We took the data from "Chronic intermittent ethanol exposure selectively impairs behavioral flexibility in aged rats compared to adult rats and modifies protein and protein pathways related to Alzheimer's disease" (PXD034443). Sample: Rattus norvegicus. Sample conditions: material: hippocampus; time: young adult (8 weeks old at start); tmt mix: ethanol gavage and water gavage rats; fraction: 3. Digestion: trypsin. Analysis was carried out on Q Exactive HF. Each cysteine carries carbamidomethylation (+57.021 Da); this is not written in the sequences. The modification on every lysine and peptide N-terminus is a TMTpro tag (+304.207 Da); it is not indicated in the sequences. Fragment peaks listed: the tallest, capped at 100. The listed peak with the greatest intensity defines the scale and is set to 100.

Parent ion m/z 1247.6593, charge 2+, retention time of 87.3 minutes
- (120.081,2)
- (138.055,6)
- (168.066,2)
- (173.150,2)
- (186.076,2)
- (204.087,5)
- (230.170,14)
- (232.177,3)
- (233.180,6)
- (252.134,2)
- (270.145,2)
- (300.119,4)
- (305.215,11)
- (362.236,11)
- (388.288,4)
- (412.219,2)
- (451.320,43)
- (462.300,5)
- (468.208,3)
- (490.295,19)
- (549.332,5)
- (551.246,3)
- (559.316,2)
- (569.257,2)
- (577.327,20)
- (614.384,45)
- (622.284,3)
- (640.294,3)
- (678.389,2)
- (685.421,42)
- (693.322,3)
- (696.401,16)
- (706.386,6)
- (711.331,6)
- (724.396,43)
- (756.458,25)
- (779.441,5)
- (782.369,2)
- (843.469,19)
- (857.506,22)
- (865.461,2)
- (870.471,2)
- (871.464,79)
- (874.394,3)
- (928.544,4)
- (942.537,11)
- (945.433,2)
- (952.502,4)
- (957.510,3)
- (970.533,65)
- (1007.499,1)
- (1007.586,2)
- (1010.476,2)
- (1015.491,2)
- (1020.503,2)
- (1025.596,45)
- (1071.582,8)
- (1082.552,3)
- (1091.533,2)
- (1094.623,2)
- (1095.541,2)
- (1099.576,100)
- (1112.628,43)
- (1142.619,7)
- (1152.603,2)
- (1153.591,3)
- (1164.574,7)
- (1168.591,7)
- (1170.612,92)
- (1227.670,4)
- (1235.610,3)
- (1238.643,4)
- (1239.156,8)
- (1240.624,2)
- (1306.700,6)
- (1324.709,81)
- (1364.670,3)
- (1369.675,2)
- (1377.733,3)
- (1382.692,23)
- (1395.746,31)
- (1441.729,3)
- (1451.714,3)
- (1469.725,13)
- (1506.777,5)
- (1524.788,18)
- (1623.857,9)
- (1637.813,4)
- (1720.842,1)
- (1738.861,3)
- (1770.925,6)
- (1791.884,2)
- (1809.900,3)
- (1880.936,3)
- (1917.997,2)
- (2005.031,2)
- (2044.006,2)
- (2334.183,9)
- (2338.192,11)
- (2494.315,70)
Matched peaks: 451.320 is y1 +K, 614.384 is y2 +Y, 685.421 is y3 +A, 756.458 is y4 +A, 857.506 is y5 +T, 928.544 is y6 +A, 1025.596 is y7 +P, 1112.628 is y8 +S, 1324.709 is y10 +PD, 1395.746 is y11 +A, 1524.788 is y12 +E, 1623.857 is y13 +V, 1770.925 is y14 +F, 1917.997 is y15 +F, 2005.031 is y16 +S, 362.236 is b1 +G, 490.295 is b2 +Q, 577.327 is b3 +S, 724.396 is b4 +F, 871.464 is b5 +F, 970.533 is b6 +V, 1099.576 is b7 +E, 1170.612 is b8 +A, 1382.692 is b10 +PD, 1469.725 is b11 +S, 1637.813 is b13 +PA, 1738.861 is b14 +T, 1809.900 is b15 +A, 1880.936 is b16 +A, 2044.006 is b17 +Y, 1007.586 is y7-H2O, 1094.623 is y8-H2O, 1306.700 is y10-H2O, 1377.733 is y11-H2O, 1506.777 is y12-H2O, 559.316 is b3-H2O, 706.386 is b4-H2O, 1082.552 is b7-NH3, 1152.603 is b8-H2O, 1153.591 is b8-NH3, 1364.670 is b10-H2O, 1451.714 is b11-H2O, 1720.842 is b14-H2O, 1791.884 is b15-H2O, 462.300 is a2, 549.332 is a3, 696.401 is a4, 843.469 is a5, 942.537 is a6, 1071.582 is a7, 1142.619 is a8, 1441.729 is a11, 1239.156 is parent-NH3^2, 2494.315 is parent, 252.134 is PAT-H2O internal, 270.145 is PAT internal, 300.119 is PDS internal, 412.219 is PATAA internal, 468.208 is PDSPA internal, 569.257 is PDSPAT internal, 120.081 is Imm-F, 305.215 is whole tag
Plausible peptides: {"GQSFFVEAPDSPATAAYK": "99%"}
Modifications: only the fixed ones
Calculated monoisotopic mass: 2493.3037 Da
Backbone bonds with an ion: 16 of 17
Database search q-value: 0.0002
Stretches of unproven order: P9-D10